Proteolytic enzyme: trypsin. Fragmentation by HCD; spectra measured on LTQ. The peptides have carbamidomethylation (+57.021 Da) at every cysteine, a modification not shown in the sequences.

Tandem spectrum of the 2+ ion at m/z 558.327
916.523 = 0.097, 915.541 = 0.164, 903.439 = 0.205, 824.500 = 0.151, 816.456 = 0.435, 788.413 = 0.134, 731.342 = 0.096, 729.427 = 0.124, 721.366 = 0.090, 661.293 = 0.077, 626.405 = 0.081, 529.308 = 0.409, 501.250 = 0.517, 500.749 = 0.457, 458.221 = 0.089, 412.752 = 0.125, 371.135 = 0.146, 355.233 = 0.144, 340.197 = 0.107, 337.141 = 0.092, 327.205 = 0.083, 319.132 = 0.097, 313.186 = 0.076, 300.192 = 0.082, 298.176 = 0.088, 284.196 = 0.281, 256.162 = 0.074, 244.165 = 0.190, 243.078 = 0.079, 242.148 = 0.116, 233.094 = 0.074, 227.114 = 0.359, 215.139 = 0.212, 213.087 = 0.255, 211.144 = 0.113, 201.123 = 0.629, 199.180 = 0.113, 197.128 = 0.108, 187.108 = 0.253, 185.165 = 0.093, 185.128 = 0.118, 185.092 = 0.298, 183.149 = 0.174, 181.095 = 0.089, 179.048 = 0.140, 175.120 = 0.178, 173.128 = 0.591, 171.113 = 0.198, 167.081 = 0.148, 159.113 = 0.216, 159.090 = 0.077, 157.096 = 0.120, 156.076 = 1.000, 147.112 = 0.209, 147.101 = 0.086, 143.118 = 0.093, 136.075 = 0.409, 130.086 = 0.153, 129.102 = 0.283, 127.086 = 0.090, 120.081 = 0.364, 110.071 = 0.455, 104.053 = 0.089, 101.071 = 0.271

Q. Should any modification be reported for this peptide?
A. No, nothing to report.

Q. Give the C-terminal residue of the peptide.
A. Arginine, symbol R.

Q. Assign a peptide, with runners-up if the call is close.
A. SLVSSLPASVR
Conf.: very strong, 98%

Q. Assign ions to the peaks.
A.
mz,ion
173.128,a2
175.120,y1
201.123,b2
298.176,int(SLP)
300.192,b3
313.186,y6-NH3²⁺
529.308,y5
729.427,y7
816.456,y8
915.541,y9

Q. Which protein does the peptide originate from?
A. Phosphatidate cytidylyltransferase, mitochondrial (At3g47630, A0A654FIA1), residues 243 to 253 (not unique: other genes encoding it, 2).

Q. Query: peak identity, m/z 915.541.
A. The signal at m/z 915.541 corresponds to y9, namely the last 9 residues (VSSLPASVR), charge 1+.

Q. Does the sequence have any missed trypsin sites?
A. No, none.